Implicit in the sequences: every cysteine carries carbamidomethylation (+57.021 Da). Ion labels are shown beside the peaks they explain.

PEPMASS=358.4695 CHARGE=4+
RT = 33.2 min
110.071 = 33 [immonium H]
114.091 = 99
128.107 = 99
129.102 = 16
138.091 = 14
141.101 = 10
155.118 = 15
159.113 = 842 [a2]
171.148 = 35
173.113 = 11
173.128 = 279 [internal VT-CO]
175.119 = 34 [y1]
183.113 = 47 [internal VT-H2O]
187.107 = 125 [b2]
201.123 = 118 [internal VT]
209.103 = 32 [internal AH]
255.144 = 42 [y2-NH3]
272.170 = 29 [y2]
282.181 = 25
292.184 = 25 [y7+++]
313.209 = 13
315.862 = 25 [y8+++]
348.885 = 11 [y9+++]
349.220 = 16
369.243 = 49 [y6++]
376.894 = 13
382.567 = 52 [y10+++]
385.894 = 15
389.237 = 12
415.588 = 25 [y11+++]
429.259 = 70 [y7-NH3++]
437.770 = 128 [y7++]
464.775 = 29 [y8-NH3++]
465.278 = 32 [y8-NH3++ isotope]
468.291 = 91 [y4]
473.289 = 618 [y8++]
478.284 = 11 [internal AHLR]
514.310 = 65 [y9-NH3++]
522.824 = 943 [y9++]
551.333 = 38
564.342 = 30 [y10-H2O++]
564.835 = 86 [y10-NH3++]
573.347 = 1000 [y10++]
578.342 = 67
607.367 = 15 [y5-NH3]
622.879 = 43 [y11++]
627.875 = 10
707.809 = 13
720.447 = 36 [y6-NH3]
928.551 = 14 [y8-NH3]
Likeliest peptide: SVVTVAHLRPVPR, probability 0.99
Mods: none
Molecular formula: C64H111N21O16
Monoisotopic mass: 1429.8518 Da
Precursor error: -2.0 ppm
Share of listed intensity explained: 91%
Bonds covered: 9 of 12
Protein match: E3 ubiquitin-protein ligase NRDP1 (RNF41, Q9H4P4)
Species: Homo sapiens
Measured neutral mass: 1429.849 Da
Order taken from the database: S1-V2, L8-R9, P10-V11

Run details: Sample species: Homo sapiens. Digested with trypsin. Fragmentation = HCD.